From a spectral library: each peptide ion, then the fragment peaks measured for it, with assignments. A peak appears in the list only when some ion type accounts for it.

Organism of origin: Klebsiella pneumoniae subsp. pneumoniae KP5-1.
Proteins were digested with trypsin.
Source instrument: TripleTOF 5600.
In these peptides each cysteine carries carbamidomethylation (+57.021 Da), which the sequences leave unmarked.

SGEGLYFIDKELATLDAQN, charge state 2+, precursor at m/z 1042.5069
200.105 : 20 internal-AQ
229.119 : 13 internal-ID
243.109 : 24 y2-H2O
244.097 : 20 y2-NH3
261.117 : 24 y2
315.130 : 20 y3-NH3
332.152 : 22 y3
426.194 : 17 b5-H2O
442.261 : 11 internal-KELA
444.209 : 28 b5
447.183 : 22 y4
560.267 : 22 y5
579.271 : 22 a6
589.259 : 20 b6-H2O
607.266 : 18 b6
644.278 : 9 y6-NH3
661.320 : 37 y6
715.307 : 9 y7-NH3
732.343 : 35 y7
736.326 : 22 b7-H2O
754.342 : 9 b7
849.412 : 12 b8-H2O
867.413 : 24 b8
912.468 : 9 b17 2+
967.474 : 11 b18-H2O 2+
976.489 : 13 b18 2+
982.445 : 23 b9
1033.488 : 14 precursor-H2O 2+
1034.012 : 11 precursor-NH3 2+
1085.544 : 17 y10-NH3
1102.570 : 9 y10
1217.592 : 39 y11
1221.572 : 9 b11-H2O
1239.580 : 46 b11
1313.672 : 11 y12-NH3
1330.640 : 16 y12
1352.672 : 79 b12
1395.704 : 9 a13
1423.712 : 100 b13
1477.741 : 28 y13
1506.739 : 23 b14-H2O
ID confidence: 0.99

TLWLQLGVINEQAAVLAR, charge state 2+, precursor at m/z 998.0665
359.247 : 12 y3
401.221 : 20 b3
428.229 : 10 internal-WLQ
496.284 : 6 b4-H2O
514.308 : 5 b4
624.338 : 5 b5-H2O
625.341 : 7 b5-NH3
642.337 : 16 b5
737.414 : 10 b6-H2O
741.416 : 9 y14 2+
755.441 : 19 b6
794.435 : 10 b7-H2O
812.445 : 11 b7
857.486 : 14 y8
891.023 : 9 y16 2+
911.513 : 15 b8
971.522 : 28 y9
1084.593 : 39 y10
1183.645 : 10 y11
1223.664 : 8 y12-NH3
1240.699 : 100 y12
1353.763 : 46 y13
1464.861 : 6 y14-NH3
1481.841 : 43 y14
1594.900 : 9 y15
ID confidence: 0.99

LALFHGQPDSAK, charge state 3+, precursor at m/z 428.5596
185.127 : 19 b2
213.085 : 1 internal-PD
285.129 : 3 internal-FH
305.178 : 8 y3
323.148 : 2 y6 2+
398.211 : 3 internal-LFH
455.236 : 2 internal-LFHG
469.251 : 2 internal-ALFH
517.260 : 2 y5
541.768 : 3 y10-NH3 2+
582.330 : 2 b5
628.275 : 1 y6-NH3
645.318 : 2 y6
685.328 : 1 y7-NH3
702.334 : 21 y7
767.406 : 3 b7
821.365 : 1 y8-H2O
839.397 : 21 y8
986.468 : 17 y9
1099.542 : 100 y10
1170.571 : 89 y11
ID confidence: 0.99

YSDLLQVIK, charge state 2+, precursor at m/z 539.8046
223.107 : 16 a2
251.098 : 13 b2
359.269 : 6 y3
366.126 : 9 b3
487.321 : 16 y4
592.302 : 6 b5
600.391 : 22 y5
713.490 : 13 y6
801.417 : 6 b7-H2O
819.426 : 6 b7
828.525 : 100 y7
897.536 : 6 y8-H2O
915.552 : 56 y8
ID confidence: 0.99